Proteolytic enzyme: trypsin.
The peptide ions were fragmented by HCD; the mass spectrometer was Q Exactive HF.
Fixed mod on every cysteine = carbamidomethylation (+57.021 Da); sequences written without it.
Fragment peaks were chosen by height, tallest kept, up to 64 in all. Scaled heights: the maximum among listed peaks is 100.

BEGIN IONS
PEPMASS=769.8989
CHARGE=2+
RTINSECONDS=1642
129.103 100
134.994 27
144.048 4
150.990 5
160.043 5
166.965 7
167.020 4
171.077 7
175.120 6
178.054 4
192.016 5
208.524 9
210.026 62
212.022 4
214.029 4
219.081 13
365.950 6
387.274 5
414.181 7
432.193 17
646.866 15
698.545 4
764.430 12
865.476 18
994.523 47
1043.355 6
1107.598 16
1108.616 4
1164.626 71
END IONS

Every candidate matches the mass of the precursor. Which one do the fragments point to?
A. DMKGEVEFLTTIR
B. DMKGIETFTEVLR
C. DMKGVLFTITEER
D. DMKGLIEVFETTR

B - DMKGIETFTEVLR. b and y ion matches: 5 for A, 9 for B, 5 for C and 6 for D.

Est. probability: 0.99
Annotation: y10 1164.626; y8 994.523; y7 865.476; b4 432.193; y9 1107.598; y11^2+ 646.866; a2 219.081; y6 764.430; b4-18 414.181; y1 175.120; y3 387.274